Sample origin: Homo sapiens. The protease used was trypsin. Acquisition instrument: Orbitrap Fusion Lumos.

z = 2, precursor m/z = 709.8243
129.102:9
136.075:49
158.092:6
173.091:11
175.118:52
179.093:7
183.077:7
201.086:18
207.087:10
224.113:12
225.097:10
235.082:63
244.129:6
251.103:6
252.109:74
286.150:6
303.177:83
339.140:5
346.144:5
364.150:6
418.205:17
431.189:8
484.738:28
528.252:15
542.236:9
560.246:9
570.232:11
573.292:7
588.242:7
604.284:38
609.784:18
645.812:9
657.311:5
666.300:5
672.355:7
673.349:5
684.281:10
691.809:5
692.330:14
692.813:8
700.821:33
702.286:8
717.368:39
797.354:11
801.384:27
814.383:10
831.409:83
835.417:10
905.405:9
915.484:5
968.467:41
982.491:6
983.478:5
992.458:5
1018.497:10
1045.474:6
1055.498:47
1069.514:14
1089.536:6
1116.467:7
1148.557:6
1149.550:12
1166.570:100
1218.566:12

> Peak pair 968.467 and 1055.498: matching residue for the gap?
Gap: 87.031 | Match: serine (S) | Residue mass: 87.032

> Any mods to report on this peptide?
No reportable modification.

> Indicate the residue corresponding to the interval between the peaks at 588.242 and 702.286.
Measured gap 114.044 versus residue mass 114.043: a match to asparagine (N).

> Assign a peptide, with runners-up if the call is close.
EAYSHNLWDGAR (confidence 99%)

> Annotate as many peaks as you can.
mz,ion
136.075,immonium Y
158.092,y1-NH3
173.091,a2
175.118,y1
183.077,b2-H2O
201.086,b2
207.087,internal SH-H2O
225.097,internal SH
251.103,internal YS
286.150,y3-NH3
303.177,y3
339.140,internal SHN
346.144,b3-H2O
364.150,b3
418.205,y4
484.738,y8++
528.252,y9++
560.246,a5
570.232,b5-H2O
588.242,b5
604.284,y5
609.784,y10++
700.821,precursor-H2O++
702.286,b6
717.368,y6
797.354,b7-H2O
814.383,y7-NH3
831.409,y7
968.467,y8
1055.498,y9
1116.467,b9
1218.566,y10
Probably mixed in: NHPSFYVFNHR/2 at m/z 709.34, with b2 252.109, y4 573.292, y5 672.355, y6 835.417, y7 982.491, b8 992.458, y8 1069.514, y9 1166.570